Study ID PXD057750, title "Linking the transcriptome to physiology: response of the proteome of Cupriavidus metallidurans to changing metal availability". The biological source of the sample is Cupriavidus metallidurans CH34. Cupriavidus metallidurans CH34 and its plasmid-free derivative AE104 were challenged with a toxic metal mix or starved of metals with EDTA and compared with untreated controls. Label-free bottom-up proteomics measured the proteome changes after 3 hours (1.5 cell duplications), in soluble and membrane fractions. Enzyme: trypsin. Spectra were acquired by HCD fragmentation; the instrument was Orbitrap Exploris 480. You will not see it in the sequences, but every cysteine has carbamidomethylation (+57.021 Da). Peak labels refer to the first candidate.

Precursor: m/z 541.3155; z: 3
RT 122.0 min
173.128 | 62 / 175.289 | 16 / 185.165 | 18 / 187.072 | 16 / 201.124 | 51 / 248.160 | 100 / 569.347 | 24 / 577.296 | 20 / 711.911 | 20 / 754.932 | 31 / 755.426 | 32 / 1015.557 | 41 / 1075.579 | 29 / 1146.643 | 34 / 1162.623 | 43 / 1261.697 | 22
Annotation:
248.16	y2 +TK
754.93	y13++
201.12	b2 +LS
755.43	b7
1015.56	b9 +PY
173.13	a2
Peptide: LSGLDLRPYLFVTK [0.90]
Formula: C77H124N18O20 | Backbone bonds with an ion: 5 of 13 | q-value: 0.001 | Taxon: Cupriavidus metallidurans | Measured neutral mass: 1620.925 Da